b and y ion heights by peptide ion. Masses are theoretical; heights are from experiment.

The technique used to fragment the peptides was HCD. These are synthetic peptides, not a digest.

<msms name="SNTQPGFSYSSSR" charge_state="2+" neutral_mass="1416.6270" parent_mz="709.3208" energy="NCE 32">
<mass_to_charge>175.119 202.082 303.130 349.183 431.188 436.215 494.230 599.278 686.310 833.379 890.400 987.453 1115.512 1216.559</mass_to_charge>
<h>2 21 12 2 2 4 9 4 10 3 8 100 3 2</h>
<annotation>"y1" "b2" "b3" "y3" "b4" "y4" "y9++" "y5" "y6" "y7" "y8" "y9" "y10" "y11"</annotation>
</msms>

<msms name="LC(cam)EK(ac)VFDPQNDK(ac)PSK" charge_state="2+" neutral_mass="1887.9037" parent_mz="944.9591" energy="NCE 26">
<mass_to_charge>147.113 234.145 274.122 331.198 403.165 501.303 573.270 616.330 672.339 730.373 743.880 808.402 819.407 858.432 888.417 934.434 955.484 1070.511 1159.545 1217.580 1316.648 1388.615 1486.754 1558.721 1615.796</mass_to_charge>
<h>2 2 16 34 9 12 39 5 28 7 2 3 10 2 4 15 100 40 2 74 32 1 9 6 7</h>
<annotation>"y1" "y2" "b2" "y3" "b3" "y4" "b4" "y5" "b5" "y6" "y12++" "y13++" "b6" "y7" "y14++" "b7" "y8" "y9" "b9" "y10" "y11" "b11" "y12" "b12" "y13"</annotation>
</msms>

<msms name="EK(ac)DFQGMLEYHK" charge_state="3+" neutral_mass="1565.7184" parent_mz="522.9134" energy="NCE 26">
<mass_to_charge>147.113 284.172 300.155 345.184 345.658 374.169 410.705 415.182 439.215 447.235 503.245 562.251 576.278 576.779 634.292 689.362 719.345 747.331 820.402 877.424 1005.482</mass_to_charge>
<h>8 12 7 15 7 7 9 3 30 18 25 7 36 26 100 69 8 26 14 53 3</h>
<annotation>"y1" "y2" "b2" "y5++" "b5++" "b6++" "y6++" "b3" "y7++" "y3" "y8++" "b4" "y4" "y9++" "y10++" "y5" "y11++" "b6" "y6" "y7" "y8"</annotation>
</msms>